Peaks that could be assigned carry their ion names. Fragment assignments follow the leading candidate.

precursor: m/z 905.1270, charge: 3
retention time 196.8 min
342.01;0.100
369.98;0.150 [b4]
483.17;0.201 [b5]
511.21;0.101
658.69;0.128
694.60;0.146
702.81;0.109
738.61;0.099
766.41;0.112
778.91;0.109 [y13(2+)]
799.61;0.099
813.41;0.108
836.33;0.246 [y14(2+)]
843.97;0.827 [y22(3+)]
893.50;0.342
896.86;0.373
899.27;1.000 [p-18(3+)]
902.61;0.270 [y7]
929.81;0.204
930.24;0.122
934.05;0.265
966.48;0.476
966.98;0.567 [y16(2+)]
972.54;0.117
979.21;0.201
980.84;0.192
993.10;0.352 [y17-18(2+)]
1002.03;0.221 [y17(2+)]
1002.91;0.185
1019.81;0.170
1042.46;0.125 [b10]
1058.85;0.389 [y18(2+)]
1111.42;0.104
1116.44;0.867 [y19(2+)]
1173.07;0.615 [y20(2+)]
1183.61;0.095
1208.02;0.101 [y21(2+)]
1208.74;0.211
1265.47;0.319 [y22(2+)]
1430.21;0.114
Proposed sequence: ALNALNNALFDELDIALDQIRENK
Confidence: good
Modified residues: none; Precursor mass error: -18.1 ppm; Intensity explained: 60%; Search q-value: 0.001; Protein: Crt2: 3-hydroxybutyryl-CoA dehydrogenase (Crotonase) (crt2, K0NMS8); Location: 24-47; Species: Desulfobacula toluolica; Precursor neutral mass: 2712.359 Da

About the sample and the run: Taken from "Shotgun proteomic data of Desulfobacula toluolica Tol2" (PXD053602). Species of origin: Desulfobacula toluolica Tol2. The protease here was trypsin. What were the spectra measured on? Bruker Daltonics amaZon series. Expect fragment mass errors of up to 0.5 m/z.